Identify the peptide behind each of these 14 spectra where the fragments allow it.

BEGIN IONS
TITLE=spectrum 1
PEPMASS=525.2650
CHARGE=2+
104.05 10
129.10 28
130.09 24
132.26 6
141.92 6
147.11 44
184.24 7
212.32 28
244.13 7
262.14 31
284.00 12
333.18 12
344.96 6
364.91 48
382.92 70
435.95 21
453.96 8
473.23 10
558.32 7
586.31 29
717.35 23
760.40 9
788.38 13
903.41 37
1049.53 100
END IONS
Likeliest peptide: RC[+71.0371]AALMADK (confidence 0.90)
Peaks accounted for: 104.05 [immonium M], 129.10 [y1-H2O], 130.09 [y1-NH3], 147.11 [y1], 244.13 [y2-H2O], 262.14 [y2], 333.18 [y3], 473.23 [b4], 586.31 [b5], 717.35 [b6], 760.40 [a7], 788.38 [b7], 903.41 [b8], 1049.53 [precursor]

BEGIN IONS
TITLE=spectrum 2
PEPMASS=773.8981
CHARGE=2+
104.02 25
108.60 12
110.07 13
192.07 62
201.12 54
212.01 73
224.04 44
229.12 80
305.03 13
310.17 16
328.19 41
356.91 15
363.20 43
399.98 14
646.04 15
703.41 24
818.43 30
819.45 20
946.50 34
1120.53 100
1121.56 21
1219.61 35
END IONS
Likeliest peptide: EVVVC[+71.0371]QDQLVTSR (confidence 0.90)
Peaks accounted for: 201.12 [a2], 229.12 [b2], 310.17 [b3-H2O], 328.19 [b3], 363.20 [y3], 703.41 [y6], 818.43 [y7], 946.50 [y8], 1120.53 [y9], 1219.61 [y10]

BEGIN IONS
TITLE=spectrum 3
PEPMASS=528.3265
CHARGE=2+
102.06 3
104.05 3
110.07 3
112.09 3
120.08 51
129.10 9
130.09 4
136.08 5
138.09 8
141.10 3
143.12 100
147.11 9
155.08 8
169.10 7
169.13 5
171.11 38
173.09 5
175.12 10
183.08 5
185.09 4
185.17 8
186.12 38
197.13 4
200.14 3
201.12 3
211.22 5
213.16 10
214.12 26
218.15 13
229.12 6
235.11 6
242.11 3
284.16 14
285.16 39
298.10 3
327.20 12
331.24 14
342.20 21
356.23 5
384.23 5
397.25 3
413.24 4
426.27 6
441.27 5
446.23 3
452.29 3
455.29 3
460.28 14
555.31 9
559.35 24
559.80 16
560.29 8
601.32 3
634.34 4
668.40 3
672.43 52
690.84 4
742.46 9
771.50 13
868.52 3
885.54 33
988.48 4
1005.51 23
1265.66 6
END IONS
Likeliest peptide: AVNVIVEIAK (confidence 0.99)
Peaks accounted for: 102.06 [immonium E], 129.10 [y1-H2O], 130.09 [y1-NH3], 143.12 [a2], 147.11 [y1], 171.11 [b2], 185.17 [VI-CO internal], 186.12 [VN-CO internal], 200.14 [y2-H2O], 201.12 [y2-NH3], 213.16 [VI internal], 214.12 [VN internal], 218.15 [y2], 229.12 [VE internal], 285.16 [b3], 327.20 [NVI internal], 331.24 [y3], 342.20 [IVE internal], 356.23 [a4], 384.23 [b4], 413.24 [VEIA internal], 426.27 [VNVI internal], 441.27 [VIVE internal], 455.29 [IVEI internal], 460.28 [y4], 559.35 [y5], 672.43 [y6], 771.50 [y7], 868.52 [y8-NH3], 885.54 [y8]

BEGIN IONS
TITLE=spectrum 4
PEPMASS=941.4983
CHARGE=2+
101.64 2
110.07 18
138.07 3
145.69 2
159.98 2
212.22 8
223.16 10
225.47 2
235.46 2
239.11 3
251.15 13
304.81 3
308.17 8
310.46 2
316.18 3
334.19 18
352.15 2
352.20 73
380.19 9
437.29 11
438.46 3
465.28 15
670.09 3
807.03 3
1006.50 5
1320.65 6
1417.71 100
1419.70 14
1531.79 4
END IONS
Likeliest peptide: ITHLPTNVVVTC[+71.0371]QTER (confidence 0.90)
Peaks accounted for: 110.07 [immonium H], 223.16 [HL-CO internal], 239.11 [TH internal], 251.15 [HL internal], 334.19 [b3-H2O], 352.20 [b3], 437.29 [a4], 465.28 [b4], 1006.50 [y8], 1320.65 [y11], 1417.71 [y12]

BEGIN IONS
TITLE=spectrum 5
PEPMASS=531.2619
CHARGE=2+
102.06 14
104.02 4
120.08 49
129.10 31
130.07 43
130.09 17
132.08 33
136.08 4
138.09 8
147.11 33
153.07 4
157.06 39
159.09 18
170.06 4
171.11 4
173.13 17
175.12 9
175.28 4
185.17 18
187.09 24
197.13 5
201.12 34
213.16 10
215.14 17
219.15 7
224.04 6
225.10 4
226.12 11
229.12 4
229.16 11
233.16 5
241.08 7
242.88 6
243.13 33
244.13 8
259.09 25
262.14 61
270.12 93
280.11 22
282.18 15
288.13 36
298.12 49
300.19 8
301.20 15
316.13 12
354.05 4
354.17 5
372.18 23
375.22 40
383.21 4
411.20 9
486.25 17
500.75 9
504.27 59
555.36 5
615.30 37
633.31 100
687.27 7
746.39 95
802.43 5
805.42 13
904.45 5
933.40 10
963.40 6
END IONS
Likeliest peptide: EWLEELDK (confidence 0.99)
Peaks accounted for: 102.06 [a1], 129.10 [y1-H2O], 130.09 [y1-NH3], 147.11 [y1], 159.09 [immonium W], 201.12 [LD-CO internal], 215.14 [LE-CO internal], 229.12 [LD internal], 241.08 [EE-H2O internal], 243.13 [LE internal], 244.13 [y2-H2O], 259.09 [EE internal], 262.14 [y2], 288.13 [a2], 298.12 [b2-H2O], 316.13 [b2], 354.17 [LEE-H2O internal], 372.18 [LEE internal], 375.22 [y3], 411.20 [b3-H2O], 486.25 [y4-H2O], 504.27 [y4], 615.30 [y5-H2O], 633.31 [y5], 746.39 [y6]

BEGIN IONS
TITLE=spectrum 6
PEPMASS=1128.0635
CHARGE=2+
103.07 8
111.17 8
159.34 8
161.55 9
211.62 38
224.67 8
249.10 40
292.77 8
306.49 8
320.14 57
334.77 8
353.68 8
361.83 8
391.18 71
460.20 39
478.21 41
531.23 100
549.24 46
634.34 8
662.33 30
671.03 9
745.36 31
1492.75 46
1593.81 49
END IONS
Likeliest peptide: [Gln->pyro-Glu]-QHAASAITPVIFTNTSEEDLK (confidence 0.90)
Peaks accounted for: 249.10 [b2], 320.14 [b3], 391.18 [b4], 460.20 [b5-H2O], 478.21 [b5], 531.23 [b6-H2O], 549.24 [b6], 634.34 [a7], 662.33 [b7], 745.36 [b8-H2O], 1492.75 [y13], 1593.81 [y14]

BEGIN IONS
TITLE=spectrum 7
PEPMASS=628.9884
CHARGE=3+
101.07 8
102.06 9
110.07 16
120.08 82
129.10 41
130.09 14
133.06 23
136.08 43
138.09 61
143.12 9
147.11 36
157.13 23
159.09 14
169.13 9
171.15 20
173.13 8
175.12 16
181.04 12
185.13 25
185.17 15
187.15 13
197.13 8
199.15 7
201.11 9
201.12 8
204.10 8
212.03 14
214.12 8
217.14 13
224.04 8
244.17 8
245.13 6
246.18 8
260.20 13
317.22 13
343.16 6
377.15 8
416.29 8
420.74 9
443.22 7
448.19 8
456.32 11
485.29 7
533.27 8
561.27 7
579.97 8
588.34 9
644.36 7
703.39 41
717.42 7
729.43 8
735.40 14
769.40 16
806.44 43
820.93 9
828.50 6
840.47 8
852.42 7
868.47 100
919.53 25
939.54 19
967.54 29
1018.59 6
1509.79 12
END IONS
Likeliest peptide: FPMGMGGEHLVSWPVIK (confidence 0.90)
Peaks accounted for: 102.06 [immonium E], 110.07 [immonium H], 120.08 [immonium F], 129.10 [y1-H2O], 130.09 [y1-NH3], 147.11 [y1], 159.09 [immonium W], 217.14 [a2], 245.13 [b2], 260.20 [y2], 456.32 [y4], 579.97 [y16^3+], 729.43 [y6], 820.93 [y15^2+], 828.50 [y7], 1509.79 [y14]

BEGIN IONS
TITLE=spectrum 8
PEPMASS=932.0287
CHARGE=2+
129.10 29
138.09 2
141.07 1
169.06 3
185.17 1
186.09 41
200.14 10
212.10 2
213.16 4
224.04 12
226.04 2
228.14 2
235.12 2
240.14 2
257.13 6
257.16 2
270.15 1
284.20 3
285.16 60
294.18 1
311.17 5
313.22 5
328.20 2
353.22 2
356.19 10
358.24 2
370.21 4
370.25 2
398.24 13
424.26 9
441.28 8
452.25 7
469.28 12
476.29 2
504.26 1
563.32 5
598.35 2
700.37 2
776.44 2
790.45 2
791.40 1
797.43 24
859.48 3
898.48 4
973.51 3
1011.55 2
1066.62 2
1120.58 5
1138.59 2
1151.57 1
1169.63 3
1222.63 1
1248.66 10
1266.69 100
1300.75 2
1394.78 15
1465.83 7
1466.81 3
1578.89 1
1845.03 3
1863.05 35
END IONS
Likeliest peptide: QGAKIVVIDVHKNQTGR (confidence 0.60); or other (confidence 0.40)
Peaks accounted for: 169.06 [b2-NH3], 186.09 [b2], 257.13 [b3], 313.22 [AKI internal], 859.48 [y16-NH3^2+], 1266.69 [y11], 1863.05 [precursor]

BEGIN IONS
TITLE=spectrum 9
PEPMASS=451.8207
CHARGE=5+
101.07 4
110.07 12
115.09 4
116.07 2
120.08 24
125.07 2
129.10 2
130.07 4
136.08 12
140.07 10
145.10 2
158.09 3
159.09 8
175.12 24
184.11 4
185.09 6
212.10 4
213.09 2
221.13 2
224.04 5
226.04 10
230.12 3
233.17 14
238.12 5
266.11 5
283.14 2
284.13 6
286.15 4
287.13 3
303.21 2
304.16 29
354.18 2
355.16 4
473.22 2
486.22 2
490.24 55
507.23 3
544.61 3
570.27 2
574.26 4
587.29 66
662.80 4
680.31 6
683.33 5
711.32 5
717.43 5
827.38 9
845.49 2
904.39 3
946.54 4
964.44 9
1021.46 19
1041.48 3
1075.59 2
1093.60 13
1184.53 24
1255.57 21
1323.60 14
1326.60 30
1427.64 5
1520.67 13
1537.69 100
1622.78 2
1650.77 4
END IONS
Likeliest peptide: QTAAYGHFGRHDVDLPWER (confidence 0.90)
Peaks accounted for: 101.07 [a1], 110.07 [immonium H], 120.08 [immonium F], 136.08 [immonium Y], 158.09 [y1-NH3], 159.09 [immonium W], 175.12 [y1], 212.10 [b2-H2O], 213.09 [b2-NH3], 230.12 [b2], 283.14 [b3-H2O], 286.15 [y2-H2O], 287.13 [y2-NH3], 304.16 [y2], 354.18 [b4-H2O], 355.16 [b4-NH3], 490.24 [y3], 570.27 [y4-NH3], 574.26 [b6-H2O], 587.29 [y4], 662.80 [b12-NH3^2+], 711.32 [b7-H2O], 1323.60 [b12-H2O], 1537.69 [b14-H2O], 1650.77 [b15-H2O]

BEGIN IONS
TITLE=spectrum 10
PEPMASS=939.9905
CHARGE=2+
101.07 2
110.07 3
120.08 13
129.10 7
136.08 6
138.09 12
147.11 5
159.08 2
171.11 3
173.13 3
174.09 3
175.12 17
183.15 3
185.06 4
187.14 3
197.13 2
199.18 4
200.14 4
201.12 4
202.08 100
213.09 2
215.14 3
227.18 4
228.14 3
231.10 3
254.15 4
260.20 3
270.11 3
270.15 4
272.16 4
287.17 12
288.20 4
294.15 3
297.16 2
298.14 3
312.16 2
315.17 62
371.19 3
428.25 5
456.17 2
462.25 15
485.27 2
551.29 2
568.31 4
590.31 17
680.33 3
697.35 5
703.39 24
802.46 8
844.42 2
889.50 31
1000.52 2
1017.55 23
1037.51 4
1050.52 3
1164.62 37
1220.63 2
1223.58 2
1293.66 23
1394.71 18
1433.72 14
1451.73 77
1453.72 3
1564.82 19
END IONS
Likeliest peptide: SNILGTEFQSVLQC[+71.0371]IR (confidence 0.90)
Peaks accounted for: 101.07 [immonium Q], 120.08 [immonium F], 159.08 [GT internal], 171.11 [LG internal], 174.09 [a2], 175.12 [y1], 185.06 [b2-NH3], 199.18 [IL-CO internal], 200.14 [NI-CO internal], 202.08 [b2], 213.09 [TE-H2O internal], 227.18 [IL internal], 228.14 [NI internal], 231.10 [TE internal], 254.15 [LGT-H2O internal], 272.16 [LGT internal], 287.17 [a3], 288.20 [y2], 297.16 [b3-H2O], 298.14 [b3-NH3], 315.17 [b3], 428.25 [b4], 462.25 [y3], 485.27 [b5], 568.31 [b6-H2O], 590.31 [y4], 697.35 [b7-H2O], 703.39 [y5], 802.46 [y6], 844.42 [b8-H2O], 889.50 [y7], 1000.52 [y8-NH3], 1017.55 [y8], 1164.62 [y9], 1293.66 [y10], 1394.71 [y11], 1433.72 [y12-H2O], 1451.73 [y12], 1564.82 [y13]

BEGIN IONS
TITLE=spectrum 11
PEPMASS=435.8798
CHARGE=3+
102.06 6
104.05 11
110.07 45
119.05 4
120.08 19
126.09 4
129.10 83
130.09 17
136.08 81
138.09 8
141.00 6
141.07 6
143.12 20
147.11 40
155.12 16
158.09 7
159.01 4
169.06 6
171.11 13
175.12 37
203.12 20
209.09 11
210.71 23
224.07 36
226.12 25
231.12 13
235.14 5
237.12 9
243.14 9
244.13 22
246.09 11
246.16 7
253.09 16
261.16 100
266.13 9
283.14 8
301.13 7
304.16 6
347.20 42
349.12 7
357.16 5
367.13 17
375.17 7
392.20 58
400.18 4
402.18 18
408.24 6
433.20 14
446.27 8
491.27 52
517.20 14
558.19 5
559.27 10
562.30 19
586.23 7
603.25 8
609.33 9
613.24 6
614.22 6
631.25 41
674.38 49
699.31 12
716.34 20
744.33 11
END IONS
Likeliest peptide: TYHDNLAVMNK (confidence 0.99)
Peaks accounted for: 104.05 [immonium M], 110.07 [immonium H], 129.10 [y1-H2O], 130.09 [y1-NH3], 136.08 [immonium Y], 143.12 [AV-CO internal], 147.11 [y1], 171.11 [AV internal], 203.12 [VM-CO internal], 231.12 [VM internal], 237.12 [a2], 243.14 [y2-H2O], 244.13 [y2-NH3], 246.09 [MN internal], 253.09 [HD internal], 261.16 [y2], 301.13 [YH internal], 367.13 [HDN internal], 375.17 [y3-NH3], 392.20 [y3], 402.18 [b3], 491.27 [y4], 517.20 [b4], 562.30 [y5], 603.25 [a5], 613.24 [b5-H2O], 614.22 [b5-NH3], 631.25 [b5], 716.34 [a6], 744.33 [b6]

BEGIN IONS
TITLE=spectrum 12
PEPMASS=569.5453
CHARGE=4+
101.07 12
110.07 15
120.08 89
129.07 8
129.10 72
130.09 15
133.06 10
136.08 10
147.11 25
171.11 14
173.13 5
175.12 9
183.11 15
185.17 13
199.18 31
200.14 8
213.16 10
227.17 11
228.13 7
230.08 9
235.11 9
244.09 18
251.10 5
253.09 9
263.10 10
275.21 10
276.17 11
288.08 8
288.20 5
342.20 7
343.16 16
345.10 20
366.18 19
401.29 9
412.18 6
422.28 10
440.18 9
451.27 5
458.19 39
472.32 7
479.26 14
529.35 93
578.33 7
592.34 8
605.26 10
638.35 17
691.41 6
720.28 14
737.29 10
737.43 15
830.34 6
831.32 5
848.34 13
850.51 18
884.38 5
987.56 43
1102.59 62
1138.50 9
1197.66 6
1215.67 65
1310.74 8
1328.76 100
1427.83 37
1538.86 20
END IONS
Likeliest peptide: LGGDDFDQVIIDHLVSEFKK (confidence 0.99)
Peaks accounted for: 101.07 [immonium Q], 110.07 [immonium H], 120.08 [immonium F], 129.10 [y1-H2O], 130.09 [y1-NH3], 147.11 [y1], 171.11 [b2], 185.17 [VI-CO internal], 199.18 [II-CO internal], 200.14 [a3], 213.16 [VI internal], 227.17 [II internal], 228.13 [b3], 230.08 [GGD internal], 235.11 [DF-CO internal], 244.09 [DQ internal], 253.09 [DH internal], 263.10 [DF internal], 275.21 [y2], 276.17 [FK internal], 288.08 [GDD internal], 342.20 [IID internal], 343.16 [b4], 345.10 [GGDD internal], 366.18 [IDH internal], 422.28 [y3], 440.18 [b5-H2O], 458.19 [b5], 479.26 [IIDH internal], 605.26 [b6], 638.35 [y5], 720.28 [b7], 831.32 [b8-NH3], 848.34 [b8], 850.51 [y7], 987.56 [y8], 1102.59 [y9], 1197.66 [y10-H2O], 1215.67 [y10], 1310.74 [y11-H2O], 1328.76 [y11], 1427.83 [y12], 1538.86 [y13-NH3]

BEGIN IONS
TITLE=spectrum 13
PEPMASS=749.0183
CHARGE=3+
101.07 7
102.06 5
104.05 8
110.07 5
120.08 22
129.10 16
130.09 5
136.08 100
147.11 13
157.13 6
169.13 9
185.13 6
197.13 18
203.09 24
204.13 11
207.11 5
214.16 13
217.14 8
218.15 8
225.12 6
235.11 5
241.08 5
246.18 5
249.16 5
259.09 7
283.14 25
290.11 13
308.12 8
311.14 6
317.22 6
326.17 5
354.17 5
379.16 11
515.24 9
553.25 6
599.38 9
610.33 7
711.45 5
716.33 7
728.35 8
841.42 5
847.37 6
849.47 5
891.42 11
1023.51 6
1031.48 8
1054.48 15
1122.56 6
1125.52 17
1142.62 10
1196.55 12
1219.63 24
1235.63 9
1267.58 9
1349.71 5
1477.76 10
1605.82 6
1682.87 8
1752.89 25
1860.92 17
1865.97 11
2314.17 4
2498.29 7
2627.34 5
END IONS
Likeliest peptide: QLEEAYMIAAAYYNVGHC[+71.0371]K (confidence 0.90)
Peaks accounted for: 101.07 [a1], 102.06 [immonium E], 104.05 [immonium M], 110.07 [immonium H], 129.10 [y1-H2O], 130.09 [y1-NH3], 136.08 [immonium Y], 147.11 [y1], 214.16 [a2], 225.12 [b2-NH3], 354.17 [b3-NH3], 515.24 [y4], 716.33 [b6-H2O], 728.35 [y6], 847.37 [b7-H2O], 891.42 [y7], 1031.48 [b9-H2O], 1054.48 [y8], 1125.52 [y9], 1196.55 [y10], 1267.58 [y11]

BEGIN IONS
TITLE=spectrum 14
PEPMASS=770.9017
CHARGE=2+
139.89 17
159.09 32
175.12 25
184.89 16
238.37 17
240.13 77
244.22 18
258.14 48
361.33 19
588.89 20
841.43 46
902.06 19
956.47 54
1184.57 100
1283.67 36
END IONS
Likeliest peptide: GSIVDIDETVHSIR (confidence 0.90)
Peaks accounted for: 175.12 [y1], 240.13 [b3-H2O], 258.14 [b3], 956.47 [y8], 1184.57 [y10], 1283.67 [y11]

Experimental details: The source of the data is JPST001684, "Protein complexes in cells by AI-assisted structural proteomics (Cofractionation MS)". The sample was taken from Bacillus subtilis subsp. subtilis str. 168. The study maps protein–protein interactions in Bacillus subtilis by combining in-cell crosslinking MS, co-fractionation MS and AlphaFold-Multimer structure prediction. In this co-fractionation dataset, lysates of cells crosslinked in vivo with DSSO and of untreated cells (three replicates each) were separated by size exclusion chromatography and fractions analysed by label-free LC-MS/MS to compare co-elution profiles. Digestion was done with trypsin. Acquisition instrument: Q Exactive.